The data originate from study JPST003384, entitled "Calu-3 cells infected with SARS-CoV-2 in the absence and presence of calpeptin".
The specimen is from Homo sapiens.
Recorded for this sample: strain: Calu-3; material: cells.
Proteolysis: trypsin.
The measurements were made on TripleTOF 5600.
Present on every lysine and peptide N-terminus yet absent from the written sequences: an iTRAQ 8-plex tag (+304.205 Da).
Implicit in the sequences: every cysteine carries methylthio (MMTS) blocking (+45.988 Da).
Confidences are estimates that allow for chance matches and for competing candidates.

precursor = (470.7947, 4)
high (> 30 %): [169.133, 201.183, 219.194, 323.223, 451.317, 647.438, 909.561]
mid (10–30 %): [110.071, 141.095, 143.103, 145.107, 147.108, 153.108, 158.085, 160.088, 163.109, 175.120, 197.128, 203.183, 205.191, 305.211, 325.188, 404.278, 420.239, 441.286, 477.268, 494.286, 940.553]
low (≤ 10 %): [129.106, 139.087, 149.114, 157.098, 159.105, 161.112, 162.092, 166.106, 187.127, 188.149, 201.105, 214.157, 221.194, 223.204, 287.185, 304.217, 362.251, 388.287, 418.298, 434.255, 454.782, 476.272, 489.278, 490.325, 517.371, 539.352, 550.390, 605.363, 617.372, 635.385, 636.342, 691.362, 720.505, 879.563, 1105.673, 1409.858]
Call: DGKPVQPVK
How sure: 90%
Other candidates: none in contention
Mods: only the fixed ones
Chemical formula: C64[13C]21H146N21[15N]3O22
Calculated monoisotopic mass: 1879.1659 Da
Mass error: -8.6 ppm
Explained intensity: 26%
Explained peaks:
451.32,y1
550.39,y2
647.44,y3
420.24,b1
909.56,b3
1105.67,b5
617.37,b6++
325.19,int. PVQ
305.21,whole tag